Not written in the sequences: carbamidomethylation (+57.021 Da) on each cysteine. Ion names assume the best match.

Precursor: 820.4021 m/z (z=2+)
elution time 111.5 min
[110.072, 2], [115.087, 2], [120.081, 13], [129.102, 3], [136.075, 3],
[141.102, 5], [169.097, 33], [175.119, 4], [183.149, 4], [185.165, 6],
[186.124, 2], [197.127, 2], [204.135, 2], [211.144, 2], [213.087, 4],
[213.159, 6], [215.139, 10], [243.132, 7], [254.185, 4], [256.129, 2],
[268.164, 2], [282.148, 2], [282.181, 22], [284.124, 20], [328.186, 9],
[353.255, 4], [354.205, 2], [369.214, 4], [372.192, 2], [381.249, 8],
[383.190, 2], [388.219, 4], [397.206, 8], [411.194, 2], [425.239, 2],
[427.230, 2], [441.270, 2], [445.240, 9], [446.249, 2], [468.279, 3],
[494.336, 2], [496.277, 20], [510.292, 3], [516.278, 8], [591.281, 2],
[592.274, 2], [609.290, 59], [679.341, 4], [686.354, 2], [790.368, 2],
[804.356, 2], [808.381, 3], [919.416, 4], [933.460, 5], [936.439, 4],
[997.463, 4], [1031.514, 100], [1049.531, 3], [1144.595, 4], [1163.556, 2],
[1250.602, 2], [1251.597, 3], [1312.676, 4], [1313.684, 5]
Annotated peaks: none
Candidates, best first: none found
Precursor neutral mass: 1638.790 Da

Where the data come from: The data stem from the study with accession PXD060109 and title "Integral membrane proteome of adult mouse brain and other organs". The origin of the sample is Mus musculus. enzyme=trypsin.